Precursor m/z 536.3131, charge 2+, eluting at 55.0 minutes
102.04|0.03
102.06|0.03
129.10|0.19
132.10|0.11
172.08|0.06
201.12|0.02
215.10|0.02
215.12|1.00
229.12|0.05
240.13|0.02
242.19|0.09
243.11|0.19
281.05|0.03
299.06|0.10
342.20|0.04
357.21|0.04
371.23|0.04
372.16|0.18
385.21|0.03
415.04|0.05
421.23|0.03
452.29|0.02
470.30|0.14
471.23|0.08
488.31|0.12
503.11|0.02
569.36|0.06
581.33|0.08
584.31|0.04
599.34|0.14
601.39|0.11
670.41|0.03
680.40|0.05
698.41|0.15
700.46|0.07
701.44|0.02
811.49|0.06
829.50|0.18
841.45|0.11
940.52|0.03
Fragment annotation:
- 132.10: y1
- 488.31: y4
- 601.39: y5
- 700.46: y6
- 829.50: y7
- 243.11: b2
- 372.16: b3
- 471.23: b4
- 584.31: b5
- 841.45: b7
- 421.23: b7 2+
- 940.52: b8
- 342.20: y3-H2O
- 470.30: y4-H2O
- 811.49: y7-H2O
- 102.04: a1
- 215.12: a2
- 201.12: int(EV-CO)
- 229.12: int(EV)
- 242.19: int(LK)
- 357.21: int(KEV)
- 371.23: int(LKE)
- 102.06: imm. E
Leading candidate: (+26.02)-CIEVLKEVL (85%)
Modifications: an acetaldehyde adduct on the N-terminus | Precursor error: +6.6 ppm | Share of listed intensity explained: 72% | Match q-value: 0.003 | From protein: Histidinol-phosphate aminotransferase (hisC, B2UPR9) | Location: 355-363 | Protein's organism: Akkermansia muciniphila | Observed mass: 1070.612 Da | Residues whose order the peaks leave open: C1-I2, K6-E7

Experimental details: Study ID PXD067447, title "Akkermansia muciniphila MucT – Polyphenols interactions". The sample comes from Akkermansia muciniphila ATCC BAA-835. Enzymatic digestion was performed using trypsin. Precursors were fragmented using HCD; instrument: Orbitrap Exploris 480.